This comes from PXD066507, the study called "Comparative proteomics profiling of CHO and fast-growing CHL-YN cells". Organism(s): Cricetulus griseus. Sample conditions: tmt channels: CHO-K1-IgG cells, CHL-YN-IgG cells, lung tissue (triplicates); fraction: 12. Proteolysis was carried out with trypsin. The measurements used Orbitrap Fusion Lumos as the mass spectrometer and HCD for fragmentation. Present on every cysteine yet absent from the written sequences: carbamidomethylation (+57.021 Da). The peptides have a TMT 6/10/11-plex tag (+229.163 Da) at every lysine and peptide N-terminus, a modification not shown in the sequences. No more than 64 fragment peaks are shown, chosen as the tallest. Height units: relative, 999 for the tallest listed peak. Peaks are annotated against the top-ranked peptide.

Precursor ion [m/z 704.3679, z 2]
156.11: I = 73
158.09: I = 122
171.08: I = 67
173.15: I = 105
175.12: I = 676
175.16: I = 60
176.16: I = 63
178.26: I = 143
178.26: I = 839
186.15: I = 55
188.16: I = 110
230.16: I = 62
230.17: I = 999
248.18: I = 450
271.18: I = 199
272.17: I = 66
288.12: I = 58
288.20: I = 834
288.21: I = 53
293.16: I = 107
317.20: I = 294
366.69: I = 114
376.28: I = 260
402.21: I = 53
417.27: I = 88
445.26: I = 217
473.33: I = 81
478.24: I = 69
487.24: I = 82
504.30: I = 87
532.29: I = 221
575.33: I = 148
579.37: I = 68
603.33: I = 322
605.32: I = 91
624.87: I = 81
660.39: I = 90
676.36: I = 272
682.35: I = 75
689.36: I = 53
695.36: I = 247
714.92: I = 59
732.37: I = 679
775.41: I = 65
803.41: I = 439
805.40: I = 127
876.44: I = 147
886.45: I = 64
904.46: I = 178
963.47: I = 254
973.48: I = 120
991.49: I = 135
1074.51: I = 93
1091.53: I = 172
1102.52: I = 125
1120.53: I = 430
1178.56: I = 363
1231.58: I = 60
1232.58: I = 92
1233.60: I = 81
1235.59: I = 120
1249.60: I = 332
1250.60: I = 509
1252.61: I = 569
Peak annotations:
175.12,y1
288.20,y2
605.32,y5
676.36,y6
805.40,y7
876.44,y8
963.47,y9
1091.53,y10
317.20,b1
445.26,b2
532.29,b3
603.33,b4
732.37,b5
803.41,b6
904.46,b7
991.49,b8
1120.53,b9
158.09,y1-NH3
271.18,y2-NH3
1074.51,y10-NH3
886.45,b7-H2O
973.48,b8-H2O
1102.52,b9-H2O
417.27,a2
504.30,a3
575.33,a4
775.41,a6
695.36,prec-H2O++
288.12,int. SAE
230.17,cleaved tag
Best candidate: SQSAEATSELR
Confidence in the match: 99%
Close rivals: n/a
Modified residues: only the fixed ones | Elemental formula: C54[13C]4H99N16[15N]O23 | Mass error: +0.6 ppm | Explained intensity: 59% | Backbone bonds with an ion: 10 of 10 | Source protein: WASH complex subunit 2 (Washc2, Q91Y25) | Location: 1288-1298 | Species: Cricetulus griseus | Observed mass: 1406.721 Da